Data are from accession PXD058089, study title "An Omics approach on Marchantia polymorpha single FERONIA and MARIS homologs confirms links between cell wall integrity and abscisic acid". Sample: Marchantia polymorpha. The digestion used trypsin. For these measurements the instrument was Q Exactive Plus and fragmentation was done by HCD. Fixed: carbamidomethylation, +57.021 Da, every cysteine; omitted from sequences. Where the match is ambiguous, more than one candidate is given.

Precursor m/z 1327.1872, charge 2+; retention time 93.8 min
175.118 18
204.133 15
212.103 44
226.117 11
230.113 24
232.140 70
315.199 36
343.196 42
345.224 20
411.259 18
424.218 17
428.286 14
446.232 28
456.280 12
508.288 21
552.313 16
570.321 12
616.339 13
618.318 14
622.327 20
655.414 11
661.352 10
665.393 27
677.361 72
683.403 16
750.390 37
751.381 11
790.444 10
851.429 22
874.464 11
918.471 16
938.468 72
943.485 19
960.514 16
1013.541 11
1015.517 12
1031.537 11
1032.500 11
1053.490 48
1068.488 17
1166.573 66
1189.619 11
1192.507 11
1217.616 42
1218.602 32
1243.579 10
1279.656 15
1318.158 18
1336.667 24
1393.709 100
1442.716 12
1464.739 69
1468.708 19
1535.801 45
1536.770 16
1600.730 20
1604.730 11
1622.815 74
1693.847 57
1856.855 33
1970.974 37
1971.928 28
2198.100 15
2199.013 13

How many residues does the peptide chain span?
28 residues.

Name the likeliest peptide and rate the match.
GTAILGGLNYASAAGGILDSTGANYIGR, probability 99%

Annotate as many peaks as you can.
{"175.118": "y1", "232.140": "y2", "345.224": "y3", "508.288": "y4", "622.327": "y5", "750.390": "y7", "851.429": "y8", "938.468": "y9", "1053.490": "y10", "1166.573": "y11", "1279.656": "y12", "1336.667": "y13", "1393.709": "y14", "1464.739": "y15", "1535.801": "y16", "1622.815": "y17", "1693.847": "y18", "1970.974": "y20", "2198.100": "y23", "230.113": "b3", "343.196": "b4", "456.280": "b5", "570.321": "b7", "683.403": "b8", "960.514": "b10", "1031.537": "b11", "1189.619": "b13", "212.103": "b3-H2O", "552.313": "b7-H2O", "665.393": "b8-H2O", "943.485": "b10-NH3", "1013.541": "b11-H2O", "315.199": "a4", "428.286": "a5", "655.414": "a8", "1318.158": "prec-H2O^2"}